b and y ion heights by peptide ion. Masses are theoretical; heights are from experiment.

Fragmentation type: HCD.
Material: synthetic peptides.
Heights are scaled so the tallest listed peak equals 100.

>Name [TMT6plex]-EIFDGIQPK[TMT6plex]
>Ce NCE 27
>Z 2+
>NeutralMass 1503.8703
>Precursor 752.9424
ProductMz  INTENSITY  label
734.392  100  b4
771.493  97  y5
473.328  92  y2
1032.556  54  b7
1033.588  34  y7
359.213  25  b1
472.297  23  b2
601.387  23  y3
904.498  22  b6
1146.672  16  y8
619.365  13  b3
886.520  11  y6
376.276  8  y1
791.414  8  b5
714.471  5  y4

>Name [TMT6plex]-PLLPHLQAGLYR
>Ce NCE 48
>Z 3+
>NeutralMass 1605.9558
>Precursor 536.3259
ProductMz  INTENSITY  label
553.391  100  b3
440.307  98  b2
175.119  26  y1
579.325  11  y5
707.383  9  y6
820.468  8  y7
394.255  7  b5^2
508.288  6  y4
338.182  5  y2
327.223  4  b1
650.444  3  b4
957.526  2  y8
1054.579  2  y9
451.266  1  y3
514.826  1  b7^2
787.503  1  b5

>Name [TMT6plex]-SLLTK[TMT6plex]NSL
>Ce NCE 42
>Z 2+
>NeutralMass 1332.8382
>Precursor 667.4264
ProductMz  INTENSITY  label
430.286  100  b2
317.202  98  b1
543.370  75  b3
644.418  41  b4
791.482  41  y5
690.435  27  y4
558.363  22  b6^2
904.567  22  y6
501.342  19  b5^2
1017.651  15  y7
601.879  10  b7^2
219.134  2  y2

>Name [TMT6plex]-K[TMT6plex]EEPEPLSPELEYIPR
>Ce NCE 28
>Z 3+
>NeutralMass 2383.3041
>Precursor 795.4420
ProductMz  INTENSITY  label
536.308  100  b5^2
423.260  65  b3^2
684.892  64  b8^2
641.376  54  b7^2
1016.541  39  y8
1313.710  23  y11
584.834  22  b6^2
657.359  20  y11^2
790.446  20  y6
1103.573  20  y9
508.774  18  y8^2
797.940  18  b10^2
1071.609  17  b5
919.003  16  b12^2
548.319  15  y4
919.488  14  y7
358.739  12  b2^2
845.513  11  b3
272.172  9  y2
471.787  7  b4^2
1000.535  7  b13^2
1539.805  7  y13
552.290  6  y9^2
677.362  6  y5
175.119  5  y1
854.482  5  b11^2
1057.077  4  b14^2
770.406  3  y13^2
1216.657  3  y10
1281.745  3  b7
1368.777  3  b8
294.218  2  b1^2
385.256  2  y3
716.471  2  b2

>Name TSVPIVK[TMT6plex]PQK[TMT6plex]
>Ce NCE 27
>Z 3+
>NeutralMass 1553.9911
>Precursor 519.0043
ProductMz  INTENSITY  label
634.429  100  y7^2
601.387  29  y3
529.360  15  y5^2
479.826  12  y4^2
301.197  6  y3^2
189.087  5  b2
585.902  5  y6^2
376.276  3  y1
288.155  2  b3
498.292  2  b5
683.963  2  y8^2

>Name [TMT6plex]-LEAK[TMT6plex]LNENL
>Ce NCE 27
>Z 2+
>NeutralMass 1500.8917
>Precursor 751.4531
ProductMz  INTENSITY  label
628.884  100  b7^2
685.906  87  b8^2
343.254  36  b1
472.297  34  b2
564.363  30  b6^2
507.342  25  b5^2
450.800  20  b4^2
1030.609  12  y7
1159.652  12  y8
543.334  7  b3
959.572  5  y6
246.145  4  y2
900.592  3  b4
489.230  2  y4
602.314  2  y5
1013.676  2  b5
375.187  1  y3
1256.761  1  b7

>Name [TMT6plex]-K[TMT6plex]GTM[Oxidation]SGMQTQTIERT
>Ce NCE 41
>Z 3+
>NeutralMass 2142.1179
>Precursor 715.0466
ProductMz  INTENSITY  label
276.167  100  y2
373.252  84  b3^2
848.447  61  y7
747.400  59  y6
619.341  56  y5
518.293  45  y4
648.346  42  b8^2
518.797  38  b6^2
976.506  36  y8
584.317  31  b7^2
405.209  28  y3
1164.568  27  y10
294.218  23  b1^2
322.728  23  b2^2
587.428  19  b1
1251.600  19  y11
446.770  12  b4^2
698.870  11  b9^2
745.497  11  b3
762.899  11  b10^2
1107.546  8  y9
120.066  6  y1
490.286  5  b5^2
644.450  5  b2

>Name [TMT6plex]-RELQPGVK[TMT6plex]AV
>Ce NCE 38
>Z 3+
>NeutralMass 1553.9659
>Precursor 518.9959
ProductMz  INTENSITY  label
378.732  100  b4^2
546.381  76  y3
799.524  68  y6
455.769  54  b6^2
505.303  52  b7^2
400.266  46  y6^2
702.471  35  y5
258.161  33  b2^2
756.457  31  b4
628.398  26  b3
314.703  23  b3^2
645.450  21  y4
427.258  20  b5^2
118.086  12  y1
386.271  11  b1
189.123  9  y2
910.531  9  b6
1009.599  8  b7
193.639  7  b1^2
515.314  7  b2
683.932  7  b8^2
1040.667  1  y8

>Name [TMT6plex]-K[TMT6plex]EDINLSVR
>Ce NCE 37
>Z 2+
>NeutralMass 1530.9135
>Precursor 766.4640
ProductMz  INTENSITY  label
701.430  100  y6
831.498  69  b3
175.119  62  y1
529.816  59  b5^2
629.874  38  b7^2
586.358  30  b6^2
1058.625  22  b5
816.457  16  y7
945.500  15  y8
587.428  14  b1
1258.741  14  b7
679.408  11  b8^2
716.471  11  b2
474.303  9  y4
1171.709  9  b6
274.187  8  y2
361.219  8  y3
472.794  8  b4^2
588.346  8  y5
944.582  7  b4

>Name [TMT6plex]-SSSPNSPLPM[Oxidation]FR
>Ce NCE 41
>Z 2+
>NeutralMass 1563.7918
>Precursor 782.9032
ProductMz  INTENSITY  label
491.266  100  b3
175.119  87  y1
789.394  83  b6
404.234  52  b2
317.202  49  b1
702.362  49  b5
999.531  41  b8
322.187  29  y2
886.447  13  b7
566.276  5  y4
588.319  4  b4
776.412  4  y6